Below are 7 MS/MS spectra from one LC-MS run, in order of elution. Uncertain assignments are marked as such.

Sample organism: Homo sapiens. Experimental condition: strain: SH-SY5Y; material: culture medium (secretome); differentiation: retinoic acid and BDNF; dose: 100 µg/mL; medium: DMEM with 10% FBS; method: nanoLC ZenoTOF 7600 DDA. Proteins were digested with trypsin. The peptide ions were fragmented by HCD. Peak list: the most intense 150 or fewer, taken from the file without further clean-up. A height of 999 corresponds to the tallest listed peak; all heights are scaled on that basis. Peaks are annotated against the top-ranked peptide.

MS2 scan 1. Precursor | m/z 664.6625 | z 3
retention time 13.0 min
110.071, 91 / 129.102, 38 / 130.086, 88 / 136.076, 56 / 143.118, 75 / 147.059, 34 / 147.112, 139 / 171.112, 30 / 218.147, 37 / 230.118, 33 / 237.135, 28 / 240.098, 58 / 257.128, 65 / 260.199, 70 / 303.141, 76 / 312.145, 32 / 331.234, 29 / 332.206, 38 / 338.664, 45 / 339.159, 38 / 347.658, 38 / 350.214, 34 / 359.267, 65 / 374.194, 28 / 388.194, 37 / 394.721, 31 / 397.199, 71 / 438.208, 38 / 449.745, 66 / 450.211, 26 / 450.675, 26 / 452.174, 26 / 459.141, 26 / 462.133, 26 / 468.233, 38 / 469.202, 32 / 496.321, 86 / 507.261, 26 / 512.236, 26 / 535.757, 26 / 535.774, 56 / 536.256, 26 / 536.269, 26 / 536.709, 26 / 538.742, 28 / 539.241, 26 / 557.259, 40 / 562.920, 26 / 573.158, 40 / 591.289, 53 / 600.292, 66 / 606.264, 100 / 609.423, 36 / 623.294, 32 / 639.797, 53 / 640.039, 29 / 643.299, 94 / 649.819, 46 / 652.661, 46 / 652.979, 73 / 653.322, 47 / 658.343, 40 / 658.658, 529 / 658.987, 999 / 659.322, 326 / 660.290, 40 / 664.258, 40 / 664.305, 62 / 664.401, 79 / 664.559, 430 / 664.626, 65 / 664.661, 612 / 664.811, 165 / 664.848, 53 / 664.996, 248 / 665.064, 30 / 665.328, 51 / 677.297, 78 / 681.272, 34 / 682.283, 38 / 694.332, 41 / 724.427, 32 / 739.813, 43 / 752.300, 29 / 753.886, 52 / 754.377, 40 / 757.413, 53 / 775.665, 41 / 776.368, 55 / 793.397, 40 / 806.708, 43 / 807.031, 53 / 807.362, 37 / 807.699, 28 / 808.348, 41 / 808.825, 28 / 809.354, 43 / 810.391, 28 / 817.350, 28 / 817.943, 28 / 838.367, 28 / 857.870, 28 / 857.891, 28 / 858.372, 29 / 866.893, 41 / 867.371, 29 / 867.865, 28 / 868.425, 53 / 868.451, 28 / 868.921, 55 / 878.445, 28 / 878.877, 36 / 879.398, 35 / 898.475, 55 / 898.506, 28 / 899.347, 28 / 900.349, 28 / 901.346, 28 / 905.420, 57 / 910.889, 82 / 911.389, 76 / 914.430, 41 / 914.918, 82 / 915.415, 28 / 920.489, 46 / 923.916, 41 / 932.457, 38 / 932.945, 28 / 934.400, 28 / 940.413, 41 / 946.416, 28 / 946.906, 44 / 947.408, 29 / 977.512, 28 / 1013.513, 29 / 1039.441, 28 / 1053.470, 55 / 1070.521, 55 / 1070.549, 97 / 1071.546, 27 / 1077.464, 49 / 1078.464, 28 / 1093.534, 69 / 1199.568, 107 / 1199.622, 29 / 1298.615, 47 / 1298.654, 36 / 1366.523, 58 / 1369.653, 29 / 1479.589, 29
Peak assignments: 147.112 [y1], 260.199 [y2], 359.267 [y3], 496.321 [y4], 724.427 [y6], 898.475 [y7], 449.745 [y7²⁺], 1013.513 [y8], 507.261 [y8²⁺], 1070.521 [y9], 535.774 [y9²⁺], 1199.568 [y10], 600.292 [y10²⁺], 1298.654 [y11], 649.819 [y11²⁺], 1369.653 [y12], 753.886 [y13²⁺], 868.425 [y15²⁺], 932.457 [y16²⁺], 257.128 [b2], 623.294 [b5], 312.145 [b5²⁺], 694.332 [b6], 793.397 [b7], 397.199 [b7²⁺], 817.350 [b14²⁺], 866.893 [b15²⁺], 129.102 [y1-H2O], 130.086 [y1-NH3], 591.289 [y10-H2O²⁺], 240.098 [b2-NH3], 469.202 [b4-NH3], 606.264 [b5-NH3], 303.141 [b5-H2O²⁺], 677.297 [b6-NH3], 338.664 [b6-H2O²⁺], 339.159 [b6-NH3²⁺], 776.368 [b7-NH3], 388.194 [b7-H2O²⁺], 905.420 [b8-NH3], 1077.464 [b10-NH3], 538.742 [b10-H2O²⁺], 1366.523 [b12-NH3], 1479.589 [b13-NH3], 739.813 [b13-H2O²⁺], 808.348 [b14-H2O²⁺], 857.891 [b15-H2O²⁺], 914.430 [b16-H2O²⁺], 914.918 [b16-NH3²⁺], 658.658 [precursor-H2O³⁺], 658.987 [precursor-NH3³⁺], 664.661 [precursor³⁺], 143.118 [internal AV-CO], 171.112 [internal AV], 237.135 [internal HV], 438.208 [internal TQHA], 462.133 [internal GDC[Propionamide]D], 110.071 [immonium H], 539.241 [b10-H2O²⁺+i], 659.322 [precursor-NH3³⁺+i], 664.996 [precursor³⁺+i], 665.328 [precursor³⁺+2i], 868.921 [y15²⁺+i], 915.415 [b16-NH3²⁺+i], 1078.464 [b10-NH3+i]
Proposed peptides: {"QQTQHAVEGDC[Propionamide]DIHVLK": "90%"}
Cleavages seen: 14 of 16

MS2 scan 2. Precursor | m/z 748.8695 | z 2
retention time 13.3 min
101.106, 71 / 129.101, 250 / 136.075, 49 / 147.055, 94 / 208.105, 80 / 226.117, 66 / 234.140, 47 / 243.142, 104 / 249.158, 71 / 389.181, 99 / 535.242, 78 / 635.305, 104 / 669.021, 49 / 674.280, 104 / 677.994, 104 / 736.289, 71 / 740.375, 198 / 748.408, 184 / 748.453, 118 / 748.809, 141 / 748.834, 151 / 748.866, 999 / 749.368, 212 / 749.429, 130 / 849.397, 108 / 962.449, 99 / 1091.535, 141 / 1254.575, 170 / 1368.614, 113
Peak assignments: nothing assigned
Proposed peptides: not identified

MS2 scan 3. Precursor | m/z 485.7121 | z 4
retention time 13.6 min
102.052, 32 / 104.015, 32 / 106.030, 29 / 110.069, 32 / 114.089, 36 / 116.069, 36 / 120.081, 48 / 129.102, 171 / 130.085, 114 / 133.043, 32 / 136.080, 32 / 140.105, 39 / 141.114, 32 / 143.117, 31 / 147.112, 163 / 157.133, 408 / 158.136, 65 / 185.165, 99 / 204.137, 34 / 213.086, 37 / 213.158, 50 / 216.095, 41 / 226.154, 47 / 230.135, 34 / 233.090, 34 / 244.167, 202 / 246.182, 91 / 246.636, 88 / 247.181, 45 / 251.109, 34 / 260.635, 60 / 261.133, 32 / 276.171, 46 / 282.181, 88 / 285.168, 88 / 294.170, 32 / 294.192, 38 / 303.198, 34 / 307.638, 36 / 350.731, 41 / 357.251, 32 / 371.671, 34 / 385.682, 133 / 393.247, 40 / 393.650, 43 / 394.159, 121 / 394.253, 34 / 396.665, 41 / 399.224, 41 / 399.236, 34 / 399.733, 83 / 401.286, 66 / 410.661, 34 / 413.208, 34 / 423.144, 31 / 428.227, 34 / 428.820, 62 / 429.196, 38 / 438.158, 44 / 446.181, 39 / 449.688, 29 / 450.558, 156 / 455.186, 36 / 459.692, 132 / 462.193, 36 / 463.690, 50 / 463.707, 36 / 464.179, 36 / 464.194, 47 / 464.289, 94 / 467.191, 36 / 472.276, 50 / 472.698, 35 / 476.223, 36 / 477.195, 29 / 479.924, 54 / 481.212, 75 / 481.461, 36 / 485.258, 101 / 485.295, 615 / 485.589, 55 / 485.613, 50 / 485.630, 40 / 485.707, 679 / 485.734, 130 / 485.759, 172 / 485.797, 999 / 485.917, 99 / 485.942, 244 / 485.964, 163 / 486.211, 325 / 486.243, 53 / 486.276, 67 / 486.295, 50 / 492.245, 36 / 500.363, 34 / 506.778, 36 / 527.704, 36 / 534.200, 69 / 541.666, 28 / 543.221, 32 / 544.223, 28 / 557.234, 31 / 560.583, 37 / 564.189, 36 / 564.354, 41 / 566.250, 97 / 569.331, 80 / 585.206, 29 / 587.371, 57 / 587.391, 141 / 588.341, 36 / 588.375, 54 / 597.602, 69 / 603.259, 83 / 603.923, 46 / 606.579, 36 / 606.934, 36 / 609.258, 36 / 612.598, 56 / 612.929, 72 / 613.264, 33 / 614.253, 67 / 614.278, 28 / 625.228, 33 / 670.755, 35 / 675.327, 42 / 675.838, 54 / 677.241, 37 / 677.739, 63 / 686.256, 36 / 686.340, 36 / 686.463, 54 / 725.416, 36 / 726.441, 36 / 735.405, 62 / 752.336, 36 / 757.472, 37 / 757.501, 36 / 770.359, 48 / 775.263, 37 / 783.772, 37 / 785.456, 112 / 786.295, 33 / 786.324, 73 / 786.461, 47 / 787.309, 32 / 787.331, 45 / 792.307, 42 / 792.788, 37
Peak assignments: 147.112 [y1], 244.167 [y2], 357.251 [y3], 472.276 [y4], 569.331 [y5], 285.168 [y5²⁺], 609.258 [y15³⁺], 566.250 [b9²⁺], 428.820 [b10³⁺], 686.256 [b11²⁺], 129.102 [y1-H2O], 130.085 [y1-NH3], 226.154 [y2-H2O], 792.307 [y7-NH3], 396.665 [y7-NH3²⁺], 557.234 [b9-H2O²⁺], 677.241 [b11-H2O²⁺], 677.739 [b11-NH3²⁺], 783.772 [b13-NH3²⁺], 216.095 [a2], 481.212 [precursor-H2O⁴⁺], 481.461 [precursor-NH3⁴⁺], 485.707 [precursor⁴⁺], 110.069 [immonium H], 120.081 [immonium F], 133.043 [immonium C(cam)]
Proposed peptides: {"NEC[Carbamidomethyl]FLSHKDDSPDLPK + a calcium ion in place of two protons (+37.947 Da) (site open)": "40%", "none of these": "60%"}

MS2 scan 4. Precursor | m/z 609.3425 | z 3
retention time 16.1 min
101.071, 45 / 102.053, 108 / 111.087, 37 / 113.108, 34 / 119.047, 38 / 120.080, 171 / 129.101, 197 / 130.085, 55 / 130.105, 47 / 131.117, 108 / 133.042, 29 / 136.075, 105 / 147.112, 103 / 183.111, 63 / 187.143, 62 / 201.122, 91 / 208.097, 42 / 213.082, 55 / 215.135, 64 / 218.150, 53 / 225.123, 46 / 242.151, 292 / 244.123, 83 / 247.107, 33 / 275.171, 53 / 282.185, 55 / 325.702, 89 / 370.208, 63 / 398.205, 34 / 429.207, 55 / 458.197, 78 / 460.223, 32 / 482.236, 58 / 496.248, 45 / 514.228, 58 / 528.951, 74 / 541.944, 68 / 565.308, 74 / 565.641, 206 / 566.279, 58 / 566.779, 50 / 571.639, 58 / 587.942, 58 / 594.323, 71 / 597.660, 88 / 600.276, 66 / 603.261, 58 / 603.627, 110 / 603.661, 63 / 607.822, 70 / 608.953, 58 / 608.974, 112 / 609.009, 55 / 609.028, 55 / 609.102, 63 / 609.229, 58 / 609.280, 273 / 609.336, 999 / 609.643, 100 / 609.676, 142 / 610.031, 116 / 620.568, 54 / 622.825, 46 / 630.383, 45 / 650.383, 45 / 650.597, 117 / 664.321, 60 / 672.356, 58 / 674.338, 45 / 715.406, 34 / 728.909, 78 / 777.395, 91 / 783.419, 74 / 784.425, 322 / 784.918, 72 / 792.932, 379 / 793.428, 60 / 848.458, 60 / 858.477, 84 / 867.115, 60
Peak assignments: 147.112 [y1], 218.150 [y2], 630.383 [y5], 858.477 [y7], 672.356 [y11²⁺], 728.909 [y12²⁺], 792.932 [y13²⁺], 242.151 [b2], 370.208 [b3], 129.101 [y1-H2O], 130.085 [y1-NH3], 201.122 [y2-NH3], 784.425 [y13-NH3²⁺], 848.458 [y14-NH3²⁺], 225.123 [b2-NH3], 594.323 [b5-H2O], 603.661 [precursor-NH3³⁺], 609.336 [precursor³⁺], 101.071 [immonium Q], 130.105 [y1-H2O+i], 793.428 [y13²⁺+i]
Proposed peptides: {"LQQLEDKLNNE[Carbamidomethyl]LLAK": "70%", "none of these": "30%"}

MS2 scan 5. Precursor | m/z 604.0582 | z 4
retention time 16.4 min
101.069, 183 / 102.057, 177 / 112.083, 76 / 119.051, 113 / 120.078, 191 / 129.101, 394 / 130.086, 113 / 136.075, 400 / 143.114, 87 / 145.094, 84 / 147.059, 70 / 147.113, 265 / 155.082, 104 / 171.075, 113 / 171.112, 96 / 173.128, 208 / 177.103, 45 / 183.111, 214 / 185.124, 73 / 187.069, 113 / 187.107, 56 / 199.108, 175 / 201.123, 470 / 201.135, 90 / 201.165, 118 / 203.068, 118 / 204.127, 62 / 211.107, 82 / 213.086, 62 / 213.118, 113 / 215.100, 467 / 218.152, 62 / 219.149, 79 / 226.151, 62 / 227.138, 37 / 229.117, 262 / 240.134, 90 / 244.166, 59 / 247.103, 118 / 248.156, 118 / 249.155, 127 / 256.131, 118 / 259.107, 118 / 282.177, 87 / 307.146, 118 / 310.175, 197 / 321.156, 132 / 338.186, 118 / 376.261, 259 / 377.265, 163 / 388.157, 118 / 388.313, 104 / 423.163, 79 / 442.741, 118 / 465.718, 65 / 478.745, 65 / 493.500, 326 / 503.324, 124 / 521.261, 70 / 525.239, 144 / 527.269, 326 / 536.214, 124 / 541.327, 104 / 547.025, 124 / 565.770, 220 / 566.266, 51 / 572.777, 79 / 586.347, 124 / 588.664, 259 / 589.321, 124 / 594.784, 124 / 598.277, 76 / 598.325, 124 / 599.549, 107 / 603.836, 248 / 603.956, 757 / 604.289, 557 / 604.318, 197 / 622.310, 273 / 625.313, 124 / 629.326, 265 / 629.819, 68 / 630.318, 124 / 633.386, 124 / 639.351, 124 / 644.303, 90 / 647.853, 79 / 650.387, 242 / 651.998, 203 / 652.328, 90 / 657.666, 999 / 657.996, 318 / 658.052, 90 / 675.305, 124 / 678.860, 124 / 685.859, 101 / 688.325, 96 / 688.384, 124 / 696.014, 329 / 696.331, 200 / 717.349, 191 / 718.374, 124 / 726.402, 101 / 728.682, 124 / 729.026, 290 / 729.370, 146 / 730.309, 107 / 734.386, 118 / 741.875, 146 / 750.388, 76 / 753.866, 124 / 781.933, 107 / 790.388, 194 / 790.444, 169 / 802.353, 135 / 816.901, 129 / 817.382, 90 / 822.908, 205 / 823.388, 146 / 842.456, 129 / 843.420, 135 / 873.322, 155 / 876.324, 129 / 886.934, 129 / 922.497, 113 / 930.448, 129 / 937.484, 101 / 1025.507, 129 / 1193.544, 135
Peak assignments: 147.113 [y1], 307.146 [y2], 802.353 [y6], 930.448 [y7], 565.770 [y9²⁺], 622.310 [y10²⁺], 678.860 [y11²⁺], 822.908 [y13²⁺], 886.934 [y14²⁺], 937.484 [y15²⁺], 625.313 [y15³⁺], 657.666 [y16³⁺], 696.014 [y17³⁺], 729.026 [y18³⁺], 547.025 [y18⁴⁺], 229.117 [b2], 129.101 [y1-H2O], 130.086 [y1-NH3], 211.107 [b2-H2O], 310.175 [b3-H2O], 102.057 [a1], 201.123 [a2], 599.549 [precursor-H2O⁴⁺], 120.078 [immonium F], 136.075 [immonium Y], 657.996 [y16³⁺+i]
Proposed peptides: {"EVVDPTKC[Propionamide]NLLAEKQYGFC[Carbamidomethyl]K": "70%", "none of these": "30%"}

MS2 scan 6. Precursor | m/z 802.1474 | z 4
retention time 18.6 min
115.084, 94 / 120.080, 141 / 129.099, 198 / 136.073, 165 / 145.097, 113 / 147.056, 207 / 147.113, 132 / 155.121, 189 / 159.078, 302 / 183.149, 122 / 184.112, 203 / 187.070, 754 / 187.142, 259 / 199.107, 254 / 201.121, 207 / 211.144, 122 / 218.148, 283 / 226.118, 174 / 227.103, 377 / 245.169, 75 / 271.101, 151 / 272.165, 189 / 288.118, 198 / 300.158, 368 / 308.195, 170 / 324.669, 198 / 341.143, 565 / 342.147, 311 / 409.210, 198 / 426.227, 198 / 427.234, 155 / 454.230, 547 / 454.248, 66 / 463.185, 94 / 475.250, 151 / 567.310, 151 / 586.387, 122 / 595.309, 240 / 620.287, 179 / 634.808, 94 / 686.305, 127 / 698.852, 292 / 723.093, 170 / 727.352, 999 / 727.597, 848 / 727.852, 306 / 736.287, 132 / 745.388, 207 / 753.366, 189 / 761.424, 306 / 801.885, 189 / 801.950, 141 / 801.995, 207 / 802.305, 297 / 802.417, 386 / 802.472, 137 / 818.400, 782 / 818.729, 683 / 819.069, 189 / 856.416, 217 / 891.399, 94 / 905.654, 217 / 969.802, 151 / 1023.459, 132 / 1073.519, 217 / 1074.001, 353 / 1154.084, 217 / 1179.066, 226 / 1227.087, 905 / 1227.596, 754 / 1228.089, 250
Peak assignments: nothing assigned
Proposed peptides: no peptide assigned

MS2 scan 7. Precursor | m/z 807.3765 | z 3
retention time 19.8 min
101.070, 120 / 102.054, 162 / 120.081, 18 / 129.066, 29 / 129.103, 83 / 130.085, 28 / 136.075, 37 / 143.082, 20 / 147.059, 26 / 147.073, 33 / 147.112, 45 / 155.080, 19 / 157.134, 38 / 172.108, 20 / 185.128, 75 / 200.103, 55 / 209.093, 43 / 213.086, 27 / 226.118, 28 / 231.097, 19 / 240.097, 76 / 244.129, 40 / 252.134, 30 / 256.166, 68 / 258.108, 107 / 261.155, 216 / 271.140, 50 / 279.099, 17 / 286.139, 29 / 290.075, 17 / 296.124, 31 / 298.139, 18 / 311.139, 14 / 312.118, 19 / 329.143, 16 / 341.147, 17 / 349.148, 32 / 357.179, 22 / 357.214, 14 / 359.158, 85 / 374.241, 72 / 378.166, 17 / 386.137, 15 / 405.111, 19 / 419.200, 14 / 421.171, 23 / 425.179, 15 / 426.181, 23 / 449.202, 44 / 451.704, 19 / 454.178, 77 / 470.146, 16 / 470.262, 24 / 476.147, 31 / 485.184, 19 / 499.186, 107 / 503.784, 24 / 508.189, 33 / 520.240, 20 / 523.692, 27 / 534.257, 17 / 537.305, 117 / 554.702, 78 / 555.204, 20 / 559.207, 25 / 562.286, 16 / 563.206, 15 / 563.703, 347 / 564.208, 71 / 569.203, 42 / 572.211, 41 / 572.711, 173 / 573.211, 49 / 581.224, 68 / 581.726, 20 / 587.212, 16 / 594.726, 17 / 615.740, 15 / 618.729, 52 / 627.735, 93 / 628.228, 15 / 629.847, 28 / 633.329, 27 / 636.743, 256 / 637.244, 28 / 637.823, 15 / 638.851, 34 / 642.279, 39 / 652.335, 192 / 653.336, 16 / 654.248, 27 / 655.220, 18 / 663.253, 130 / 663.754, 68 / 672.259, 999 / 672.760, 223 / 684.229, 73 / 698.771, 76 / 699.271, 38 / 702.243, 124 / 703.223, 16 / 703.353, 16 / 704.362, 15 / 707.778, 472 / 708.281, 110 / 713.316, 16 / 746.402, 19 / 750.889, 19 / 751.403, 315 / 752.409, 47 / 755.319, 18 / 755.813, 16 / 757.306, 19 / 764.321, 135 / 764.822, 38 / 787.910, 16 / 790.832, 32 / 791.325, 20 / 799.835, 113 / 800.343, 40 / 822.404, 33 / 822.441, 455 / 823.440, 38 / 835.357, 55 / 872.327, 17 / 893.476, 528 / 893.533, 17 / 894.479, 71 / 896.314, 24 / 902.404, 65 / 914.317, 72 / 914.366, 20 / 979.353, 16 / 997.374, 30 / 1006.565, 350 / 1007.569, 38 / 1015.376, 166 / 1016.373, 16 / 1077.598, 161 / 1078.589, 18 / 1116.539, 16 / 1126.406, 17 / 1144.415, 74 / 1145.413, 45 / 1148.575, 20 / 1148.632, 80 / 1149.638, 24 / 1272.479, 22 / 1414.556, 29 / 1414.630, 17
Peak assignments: nothing assigned
Proposed peptides: no peptide assigned